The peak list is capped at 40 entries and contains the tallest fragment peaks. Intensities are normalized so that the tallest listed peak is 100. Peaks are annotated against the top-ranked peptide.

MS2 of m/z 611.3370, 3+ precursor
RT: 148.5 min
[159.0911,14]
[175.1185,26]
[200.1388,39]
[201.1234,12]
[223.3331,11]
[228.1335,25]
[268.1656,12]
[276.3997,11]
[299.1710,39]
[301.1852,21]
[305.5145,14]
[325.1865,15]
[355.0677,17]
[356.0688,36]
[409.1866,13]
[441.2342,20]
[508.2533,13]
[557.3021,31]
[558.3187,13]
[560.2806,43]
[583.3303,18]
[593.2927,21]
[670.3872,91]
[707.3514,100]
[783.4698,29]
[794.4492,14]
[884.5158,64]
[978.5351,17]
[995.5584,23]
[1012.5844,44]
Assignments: a2 (200.1388), b2 (228.1335), b3 (299.1710), y3 (301.1852), int(FNF) (409.1866), y5 (557.3021), b5 (560.2806), y6 (670.3872), b6 (707.3514), y7 (783.4698), y8 (884.5158), y9-NH3 (995.5584), y9 (1012.5844)
Interpretation: [Carbamidomethyl]-VAAFNFLQTLLQQGPK
Assignment confidence: 40%
Other contenders: none
Observed mass: 1830.989 Da

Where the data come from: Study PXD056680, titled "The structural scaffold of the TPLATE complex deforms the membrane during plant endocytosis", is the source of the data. The sample analysed here came from Arabidopsis thaliana. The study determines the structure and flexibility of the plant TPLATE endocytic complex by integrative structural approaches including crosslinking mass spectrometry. Purified TPLATE complex crosslinked with DSSO in solution, reduced, alkylated, Trypsin/LysC digested; nanoLC on 50 cm μPAC C18 column, Orbitrap Fusion Lumos data-dependent acquisition with stepped HCD. Digestion enzyme: trypsin.